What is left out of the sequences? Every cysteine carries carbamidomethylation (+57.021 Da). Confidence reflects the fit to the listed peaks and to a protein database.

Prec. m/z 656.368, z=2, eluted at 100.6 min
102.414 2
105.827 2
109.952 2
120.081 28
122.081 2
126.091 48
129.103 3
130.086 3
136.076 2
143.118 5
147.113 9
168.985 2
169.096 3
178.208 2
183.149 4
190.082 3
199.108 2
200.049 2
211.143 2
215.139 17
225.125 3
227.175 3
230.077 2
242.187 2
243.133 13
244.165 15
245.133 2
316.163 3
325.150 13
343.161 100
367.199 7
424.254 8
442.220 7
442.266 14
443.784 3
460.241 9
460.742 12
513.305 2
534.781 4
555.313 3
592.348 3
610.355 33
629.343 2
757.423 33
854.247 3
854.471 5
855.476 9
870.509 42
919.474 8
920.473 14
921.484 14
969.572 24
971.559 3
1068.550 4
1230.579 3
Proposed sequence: (+42.01)-DGKVIFPAPTPK, 95%
PTMs: acetylation on the N-terminus
Molecular formula: C62H98N14O17
Monoisotopic mass: 1310.7234 Da
Backbone bonds with an ion: 8 of 11
Source protein: NAD(P) transhydrogenase, mitochondrial (NNT, Q13423)
Residues: 431-442
Organism: Homo sapiens
Stretches of unproven order: D1-K3, P9-T10
Explained peaks:
120.08,imm(F)
129.10,y1-H2O
130.09,y1-NH3
147.11,y1
169.10,internal PA
199.11,internal PT
244.17,y2
316.16,internal FPA
325.15,b3-H2O
343.16,b3
367.20,internal PAPT
424.25,y4-H2O
442.27,y4
513.31,y5
555.31,b5
592.35,y6-H2O
610.36,y6
757.42,y7
870.51,y8
969.57,y9

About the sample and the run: Material from Homo sapiens was analysed. Conditions of this sample: method: Q Exactive, LC-MS/MS. The enzyme used for digestion was trypsin. The technique used to fragment the peptides was HCD.